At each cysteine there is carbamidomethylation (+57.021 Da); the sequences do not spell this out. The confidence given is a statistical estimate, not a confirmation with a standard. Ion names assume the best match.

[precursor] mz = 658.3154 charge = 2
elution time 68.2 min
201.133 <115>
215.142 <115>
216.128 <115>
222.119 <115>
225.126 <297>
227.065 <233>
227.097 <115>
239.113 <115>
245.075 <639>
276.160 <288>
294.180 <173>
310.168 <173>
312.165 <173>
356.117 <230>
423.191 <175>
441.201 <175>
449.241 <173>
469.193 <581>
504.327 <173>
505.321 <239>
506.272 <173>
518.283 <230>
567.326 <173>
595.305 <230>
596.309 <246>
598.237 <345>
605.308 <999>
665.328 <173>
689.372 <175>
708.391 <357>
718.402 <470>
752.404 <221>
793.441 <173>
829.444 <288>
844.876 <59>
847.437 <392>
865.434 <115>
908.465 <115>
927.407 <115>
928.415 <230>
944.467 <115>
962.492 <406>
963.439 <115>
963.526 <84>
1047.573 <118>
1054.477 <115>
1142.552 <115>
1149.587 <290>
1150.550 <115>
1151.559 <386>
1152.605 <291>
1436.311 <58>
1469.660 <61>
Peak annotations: 276.16: y2 +EK | 518.28: y4 +EL | 605.31: y5 +S | 718.40: y6 +I | 847.44: y7 +E | 225.13: b2 +(-17.03)-QL | 469.19: b4 +ED | 598.24: b5 +E | 927.41: b8 +ISE | 829.44: y7-H2O | 944.47: y8-H2O | 441.20: a4
Proposed sequence: (-17.03)-QLEDEISELEK
Estimated probability: 0.99
Modifications: cyclisation to pyroglutamate on the N-terminus
Theoretical neutral mass: 1314.6191 Da
Mass error: -2.2 ppm
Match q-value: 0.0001
Measured neutral mass: 1314.616 Da
Residues whose order the peaks leave open: Q1-L2, E3-D4, E10-K11

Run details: The sample comes from Oncorhynchus mykiss. Rainbow trout were bath-exposed to Yersinia ruckeri biotype 1 (CSF007-82) or biotype 2 (A7959-11), or mock-exposed to sterile broth, and the posterior intestinal mucosa was sampled to profile proteome changes. Pools of three fish form three biological replicates per group; these runs are the information-dependent acquisition runs at 3 days post exposure. The sample: material: posterior intestinal mucosa; treatment: Yersinia ruckeri biotype 1 (CSF007-82) bath exposure; time: 3 days post exposure; extract: FASP tryptic digest. Proteolysis: trypsin. The experiment used TripleTOF 5600 as its mass spectrometer.